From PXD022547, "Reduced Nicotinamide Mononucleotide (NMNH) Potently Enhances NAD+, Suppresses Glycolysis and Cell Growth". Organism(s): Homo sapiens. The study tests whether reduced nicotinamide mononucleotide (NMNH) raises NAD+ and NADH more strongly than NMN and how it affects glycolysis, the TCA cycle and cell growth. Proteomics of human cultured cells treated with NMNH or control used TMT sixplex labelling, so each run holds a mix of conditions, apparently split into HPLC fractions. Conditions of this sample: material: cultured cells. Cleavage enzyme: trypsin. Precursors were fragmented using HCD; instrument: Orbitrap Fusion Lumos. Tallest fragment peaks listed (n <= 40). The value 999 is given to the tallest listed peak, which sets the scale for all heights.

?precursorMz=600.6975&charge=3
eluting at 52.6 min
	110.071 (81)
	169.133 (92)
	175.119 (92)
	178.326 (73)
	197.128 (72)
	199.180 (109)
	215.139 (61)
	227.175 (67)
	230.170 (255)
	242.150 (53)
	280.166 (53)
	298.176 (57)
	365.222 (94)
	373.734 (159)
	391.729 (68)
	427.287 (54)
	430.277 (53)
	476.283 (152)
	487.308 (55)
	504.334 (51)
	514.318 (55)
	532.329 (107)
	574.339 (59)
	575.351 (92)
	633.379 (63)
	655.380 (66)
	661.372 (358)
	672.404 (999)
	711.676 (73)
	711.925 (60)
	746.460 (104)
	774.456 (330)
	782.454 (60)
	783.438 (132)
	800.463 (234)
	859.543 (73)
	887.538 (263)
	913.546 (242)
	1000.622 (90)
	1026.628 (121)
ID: SSK(+229.16)ELLLQPVTISR, confident, 99%
Formula: C77[13C]4H143N20[15N]O24; Monoisotopic mass: 1799.0719 Da; Precursor mass error: -0.7 ppm; Bond coverage: 9 of 13; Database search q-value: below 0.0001; Protein match: Actin-related protein 2/3 complex subunit 4 (ARPC4, P59998); Position in protein: 42-55; Protein's organism: Homo sapiens; Observed mass: 1799.071 Da; Order taken from the database: S1-K3, T11-S13
Peak annotations:
	110.071 (81) = ?
	169.133 (92) = int. PV-28
	175.119 (92) = y_1
	178.326 (73) = ?
	197.128 (72) = int. PV
	199.180 (109) = int. LL-28
	215.139 (61) = int. TI
	227.175 (67) = int. LL
	230.170 (255) = cleaved tag
	242.150 (53) = int. LQ
	280.166 (53) = int. PVT-18
	298.176 (57) = int. PVT
	365.222 (94) = ?
	373.734 (159) = ?
	391.729 (68) = y_7-18^2
	427.287 (54) = ?
	430.277 (53) = ?
	476.283 (152) = y_4
	487.308 (55) = int. K(+229.16)E
	504.334 (51) = a_3
	514.318 (55) = b_3-18
	532.329 (107) = b_3
	574.339 (59) = int. SK(+229.16)E
	575.351 (92) = y_5
	633.379 (63) = a_4
	655.380 (66) = y_6-17
	661.372 (358) = b_4
	672.404 (999) = y_6
	711.676 (73) = ?
	711.925 (60) = ?
	746.460 (104) = a_5
	774.456 (330) = b_5
	782.454 (60) = y_7-18
	783.438 (132) = y_7-17
	800.463 (234) = y_7
	859.543 (73) = a_6
	887.538 (263) = b_6
	913.546 (242) = y_8
	1000.622 (90) = b_7
	1026.628 (121) = y_9